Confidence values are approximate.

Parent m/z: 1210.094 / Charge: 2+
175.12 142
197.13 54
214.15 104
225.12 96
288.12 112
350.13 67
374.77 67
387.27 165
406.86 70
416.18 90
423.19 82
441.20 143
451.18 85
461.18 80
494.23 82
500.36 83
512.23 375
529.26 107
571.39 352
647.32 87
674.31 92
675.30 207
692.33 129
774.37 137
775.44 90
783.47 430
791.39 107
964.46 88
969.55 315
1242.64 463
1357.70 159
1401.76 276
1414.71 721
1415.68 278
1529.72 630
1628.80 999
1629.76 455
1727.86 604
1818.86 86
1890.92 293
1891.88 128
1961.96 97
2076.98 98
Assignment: QLTDAYVVDGDGSEWPDAILVR (prob. 99%)
Mods: none
Molecular formula: C107H163N27O37
Calculated monoisotopic mass: 2418.1703 Da
Bond coverage: 14 of 21
Protein match: D-3-phosphoglycerate dehydrogenase (pdxB, E6MGE4)
Protein positions: 18-39
Protein's organism: Pseudoramibacter alactolyticus
Order taken from the database: Q1-T3, G10-D11, G12-E14, P16-D17, L20-V21
Explained peaks: 1628.80 [y15]; 1414.71 [y13]; 1529.72 [y14]; 1727.86 [y16]; 1242.64 [y11]; 783.47 [y7]; 512.23 [b5-17]; 571.39 [y5]; 969.55 [y8]; 1890.92 [y17]; 675.30 [b6-17]; 387.27 [y3]; 441.20 [b4-17]; 175.12 [y1]; 774.37 [b7-17]; 692.33 [b6]; 288.12 [internal-TDA]; 529.26 [b5]; 791.39 [b7]; 214.15 [a2]; 2076.98 [y19]; 1961.96 [y18]; 225.12 [b2-17]; 674.31 [b6-18]; 451.18 [internal-TDAY]; 500.36 [y4]

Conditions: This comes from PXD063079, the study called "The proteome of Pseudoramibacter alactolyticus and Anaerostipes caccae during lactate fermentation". The study covers Anaerostipes caccae and Pseudoramibacter alactolyticus. The sample: material: cells; time: mid-exponential phase. Protease for the digest: trypsin. MS instrument: Q Exactive | fragmentation: HCD.